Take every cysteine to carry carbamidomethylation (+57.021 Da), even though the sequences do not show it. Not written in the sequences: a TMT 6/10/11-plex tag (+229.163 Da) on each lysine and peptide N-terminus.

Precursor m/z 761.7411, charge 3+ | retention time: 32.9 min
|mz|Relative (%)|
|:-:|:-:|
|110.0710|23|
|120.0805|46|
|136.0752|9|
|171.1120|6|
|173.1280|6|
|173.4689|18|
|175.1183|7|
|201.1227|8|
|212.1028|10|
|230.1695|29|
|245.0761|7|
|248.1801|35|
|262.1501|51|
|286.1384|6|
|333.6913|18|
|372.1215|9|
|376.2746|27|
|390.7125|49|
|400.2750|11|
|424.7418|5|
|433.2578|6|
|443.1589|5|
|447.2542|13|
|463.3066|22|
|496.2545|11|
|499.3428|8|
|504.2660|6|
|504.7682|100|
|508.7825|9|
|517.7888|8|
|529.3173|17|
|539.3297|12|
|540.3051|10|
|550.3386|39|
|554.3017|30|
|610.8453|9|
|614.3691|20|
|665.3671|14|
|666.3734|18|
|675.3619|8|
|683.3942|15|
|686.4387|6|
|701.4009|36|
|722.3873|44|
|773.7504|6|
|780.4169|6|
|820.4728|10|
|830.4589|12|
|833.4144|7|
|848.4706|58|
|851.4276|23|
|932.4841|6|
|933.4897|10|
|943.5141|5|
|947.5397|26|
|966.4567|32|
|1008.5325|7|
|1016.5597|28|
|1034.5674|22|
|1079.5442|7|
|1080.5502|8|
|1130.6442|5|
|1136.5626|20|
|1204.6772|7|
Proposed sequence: AVVDSFVSLGLDEGDSSK
Reliability: very high
Chemical formula: C94[13C]8H165N21[15N]2O35 | Error: -1.4 ppm | Intensity explained: 52% | Bonds covered: 16 of 17 | Source protein: Cullin-1 (CTHT_0039150, G0S3W8) | Measured neutral mass: 2282.201 Da
Explained peaks:
120.0805	Imm-F
171.1120	LG internal
173.1280	SL-CO internal
201.1227	SL internal
230.1695	tag ion
245.0761	DE internal
286.1384	GLD internal
376.2746	y(1)
400.2750	b(2)
463.3066	y(2)
499.3428	b(3)
550.3386	y(3)
614.3691	b(4)
665.3671	y(4)
683.3942	b(5)-H2O
701.4009	b(5)
722.3873	y(5)
820.4728	a(6)
830.4589	b(6)-H2O
833.4144	y(6)-H2O
848.4706	b(6)
851.4276	y(6)
947.5397	b(7)
966.4567	y(7)
1016.5597	b(8)-H2O
1034.5674	b(8)
1079.5442	y(8)
1080.5502	y(8) 13C
1136.5626	y(9)
1204.6772	b(10)

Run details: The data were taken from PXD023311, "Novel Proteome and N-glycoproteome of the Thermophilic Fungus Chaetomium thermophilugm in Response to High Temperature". Sampled organism(s): Thermochaetoides thermophila. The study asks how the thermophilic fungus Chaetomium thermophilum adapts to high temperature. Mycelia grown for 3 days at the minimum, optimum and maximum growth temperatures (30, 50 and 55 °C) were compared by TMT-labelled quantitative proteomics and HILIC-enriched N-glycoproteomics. Sample details: strain: CGMCC 3.17990; material: mycelium; medium: CCM medium; time: 3 days growth; temperature: 30, 50 and 55 °C mixed in one TMT set; fraction: 13. The sample was digested using trypsin. Spectra from Q Exactive Plus, fragmentation method HCD.